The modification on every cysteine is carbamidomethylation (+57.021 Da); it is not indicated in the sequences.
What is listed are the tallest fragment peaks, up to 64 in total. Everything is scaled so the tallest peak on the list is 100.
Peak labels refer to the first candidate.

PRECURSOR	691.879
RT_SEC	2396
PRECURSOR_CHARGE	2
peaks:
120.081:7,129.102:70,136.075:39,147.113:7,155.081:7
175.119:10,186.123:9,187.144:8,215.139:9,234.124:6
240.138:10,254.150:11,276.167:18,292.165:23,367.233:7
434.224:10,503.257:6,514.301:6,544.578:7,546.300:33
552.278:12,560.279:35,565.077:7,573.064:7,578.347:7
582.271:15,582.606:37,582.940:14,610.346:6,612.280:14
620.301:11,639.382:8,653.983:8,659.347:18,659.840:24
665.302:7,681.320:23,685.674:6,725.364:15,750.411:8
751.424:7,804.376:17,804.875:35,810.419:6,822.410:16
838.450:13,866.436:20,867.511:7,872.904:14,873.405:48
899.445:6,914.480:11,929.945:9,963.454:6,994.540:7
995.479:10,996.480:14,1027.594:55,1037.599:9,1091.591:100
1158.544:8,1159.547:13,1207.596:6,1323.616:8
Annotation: 147.11 y1+ +K, 612.28 y5+, 725.36 y6+ +L, 838.45 y7+ +L, 994.54 y9+ +GV, 1091.59 y10+ +P, 546.30 y10++, 610.35 y11++ +K, 292.17 b2+ +YK, 129.10 y1-H2O+, 1027.59 y10-CH4SO+, 514.30 y10-CH4SO++, 578.35 y11-CH4SO++, 254.15 internal PGV, 367.23 internal PGVL, 120.08 immonium F, 136.08 immonium Y
Call: YKPGVLLGFNM[Oxidation]K
Certainty: 99%
Modified residues: oxidation on M11 | Elemental formula: C65H103N15O16S | Theoretical neutral mass: 1381.7428 Da | Taxon: Homo sapiens | Neutral mass: 1381.743 Da
Looks chimeric with: LTIHGDLYYEGKEFETR (3+), giving 175.12 y1+, 215.14 b2+, 276.17 y2+, 552.28 y4+, 681.32 y5+, 750.41 b7+, 866.44 y7+, 995.48 y8+, 1158.54 y9+

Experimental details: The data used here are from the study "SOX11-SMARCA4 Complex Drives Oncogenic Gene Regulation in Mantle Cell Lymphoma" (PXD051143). Sample organism: Homo sapiens. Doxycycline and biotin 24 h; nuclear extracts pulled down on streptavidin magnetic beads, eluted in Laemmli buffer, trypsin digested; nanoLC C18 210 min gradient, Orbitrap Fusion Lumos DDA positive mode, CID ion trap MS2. Digestion enzyme: trypsin. Measured on Orbitrap Fusion Lumos (HCD).